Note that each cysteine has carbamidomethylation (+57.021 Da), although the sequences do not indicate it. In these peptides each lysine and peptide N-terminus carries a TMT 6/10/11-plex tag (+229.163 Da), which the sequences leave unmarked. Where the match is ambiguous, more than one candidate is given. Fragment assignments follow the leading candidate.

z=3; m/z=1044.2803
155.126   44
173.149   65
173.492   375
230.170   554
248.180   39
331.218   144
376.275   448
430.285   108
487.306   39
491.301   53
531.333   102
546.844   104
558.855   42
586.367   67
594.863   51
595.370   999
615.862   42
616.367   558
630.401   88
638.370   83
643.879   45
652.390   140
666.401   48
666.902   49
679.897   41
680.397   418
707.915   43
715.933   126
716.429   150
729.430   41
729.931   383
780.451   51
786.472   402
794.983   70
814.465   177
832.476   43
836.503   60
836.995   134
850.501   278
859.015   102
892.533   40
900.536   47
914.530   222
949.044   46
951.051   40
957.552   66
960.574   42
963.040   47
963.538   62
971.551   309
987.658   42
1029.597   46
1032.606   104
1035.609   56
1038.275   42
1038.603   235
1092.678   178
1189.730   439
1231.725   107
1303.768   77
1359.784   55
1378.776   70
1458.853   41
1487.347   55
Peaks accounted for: 376.275 y1 +K | 491.301 y2 +D | 638.370 y3 +F | 1092.678 y5 +PK | 546.844 y5^2+ | 1189.730 y6 +P | 595.370 y6^2+ | 1303.768 y7 +N | 652.390 y7^2+ | 780.451 y9^2+ +QQ | 836.995 y10^2+ +L | 331.218 b1 +T | 430.285 b2 +V | 531.333 b3 +T | 630.401 b4 +V | 987.658 b5 +K | 558.855 b6^2+ +E | 1231.725 b7 +D | 616.367 b7^2+ | 1359.784 b8 +Q | 680.397 b8^2+ | 1458.853 b9 +V | 729.931 b9^2+ | 786.472 b10^2+ +L | 850.501 b11^2+ +Q | 914.530 b12^2+ +Q | 971.551 b13^2+ +N | 586.367 y6-18^2+ | 643.879 y7-17^2+ | 963.040 b13-17^2+ | 1038.275 parent-18^3+ | 1038.603 parent-17^3+ | 487.306 internal KE | 814.465 internal PPKFD | 230.170 tag ion | 963.538 b13-17^2+ M+1
Proposed peptides: {"TVTVKEDQVLQQNPPKFDK": "99%"}
Mods: only the fixed ones
Chemical formula: C130[13C]16H240N30[15N]4O40
Calculated mass: 3129.8209 Da
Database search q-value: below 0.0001
Measured neutral mass: 3129.819 Da
Order not shown by the fragments: P15-K16

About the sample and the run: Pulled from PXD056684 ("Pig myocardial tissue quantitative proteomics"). The sample was obtained from Sus scrofa domesticus. Sample details: strain: Large White; material: myocardial tissue. Proteolysis was carried out with trypsin. Precursors were fragmented using HCD; instrument: Orbitrap Fusion.